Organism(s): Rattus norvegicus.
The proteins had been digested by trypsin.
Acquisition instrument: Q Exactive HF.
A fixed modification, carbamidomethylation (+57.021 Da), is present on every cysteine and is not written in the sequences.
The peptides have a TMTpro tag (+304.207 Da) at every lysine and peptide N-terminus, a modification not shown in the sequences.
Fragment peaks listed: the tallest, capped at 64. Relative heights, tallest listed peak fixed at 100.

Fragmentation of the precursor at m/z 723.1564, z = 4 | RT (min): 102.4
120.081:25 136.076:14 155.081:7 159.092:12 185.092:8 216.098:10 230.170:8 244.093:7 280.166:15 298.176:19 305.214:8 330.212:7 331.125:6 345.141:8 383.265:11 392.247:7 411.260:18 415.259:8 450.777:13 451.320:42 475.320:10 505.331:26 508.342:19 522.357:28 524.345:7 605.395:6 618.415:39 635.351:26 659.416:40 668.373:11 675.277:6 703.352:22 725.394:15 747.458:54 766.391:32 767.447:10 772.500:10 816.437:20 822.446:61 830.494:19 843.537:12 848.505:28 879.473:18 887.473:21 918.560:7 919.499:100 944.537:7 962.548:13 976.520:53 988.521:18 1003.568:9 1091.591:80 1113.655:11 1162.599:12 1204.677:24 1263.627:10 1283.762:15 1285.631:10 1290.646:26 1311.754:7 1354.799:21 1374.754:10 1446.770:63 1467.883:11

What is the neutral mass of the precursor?
2888.596 Da, calculated as (m/z − 1.00728) × 4.

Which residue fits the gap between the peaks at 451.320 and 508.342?
The residue matching the gap of 57.022 is glycine (G), residue mass 57.021.

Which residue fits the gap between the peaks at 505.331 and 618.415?
The spacing of 113.084 matches leucine or isoleucine (L/I), whose residue mass is 113.084.

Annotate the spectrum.
451.320  y1
508.342  y2
668.373  y3
725.394  y4
822.446  y5
919.499  y6
976.520  y7
1162.599  y8
392.247  b1
505.331  b2
618.415  b3
747.458  b4
848.505  b5
962.548  b6
1091.591  b7
1204.677  b8
830.494  b5-H2O
944.537  b6-H2O
155.081  int. GP
185.092  int. PS
216.098  int. TN
244.093  int. NE
280.166  int. IPS-H2O
298.176  int. IPS
345.141  int. ETN
411.260  int. IPSL
524.345  int. PSLIL
159.092  immonium W
305.214  intact tag

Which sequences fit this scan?
SLLETNEIPSLILWGPPGCGK
Match probability: 99%
Lower-ranked matches: none
Likely interfering peptide: AVCMLSNTTAIAEAWAR, 3+, precursor 723.71. Ions: b2 475.320, b3 635.351, y6 703.352, b4 766.391, y7 816.437, b5 879.473, y8 887.473, y9 988.521, y12 1290.646